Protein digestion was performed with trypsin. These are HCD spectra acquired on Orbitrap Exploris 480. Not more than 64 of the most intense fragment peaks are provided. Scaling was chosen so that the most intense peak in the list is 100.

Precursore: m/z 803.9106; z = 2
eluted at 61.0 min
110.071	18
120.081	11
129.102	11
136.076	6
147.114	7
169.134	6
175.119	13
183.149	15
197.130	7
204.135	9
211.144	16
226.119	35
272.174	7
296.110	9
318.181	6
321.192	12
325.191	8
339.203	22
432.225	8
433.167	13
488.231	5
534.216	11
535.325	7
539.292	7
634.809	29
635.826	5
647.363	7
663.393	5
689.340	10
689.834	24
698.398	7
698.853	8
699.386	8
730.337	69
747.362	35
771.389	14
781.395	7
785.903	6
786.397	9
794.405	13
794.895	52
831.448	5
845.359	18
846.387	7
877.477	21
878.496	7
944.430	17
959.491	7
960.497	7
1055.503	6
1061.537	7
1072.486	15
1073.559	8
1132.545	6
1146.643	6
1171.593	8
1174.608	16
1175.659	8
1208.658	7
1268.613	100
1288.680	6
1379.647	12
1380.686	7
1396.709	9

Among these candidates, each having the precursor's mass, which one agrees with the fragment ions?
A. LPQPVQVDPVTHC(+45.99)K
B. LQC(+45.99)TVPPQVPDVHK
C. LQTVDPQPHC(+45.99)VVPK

LPQPVQVDPVTHC(+45.99)K, option A.

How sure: 99%
Peak assignments:
110.071	imm H
129.102	y1-H2O
147.114	y1
169.134	internal-PV-CO
183.149	a2
197.130	internal-PV
211.144	b2
226.119	internal-PQ
296.110	y2
321.192	b3-H2O
339.203	b3
433.167	y3
534.216	y4
535.325	b5
634.809	y11++
689.834	y12-H2O++
730.337	y6
747.362	y13++
794.895	p-H2O++
845.359	y7
877.477	b8
944.430	y8
1072.486	y9
1268.613	y11
1379.647	y12-NH3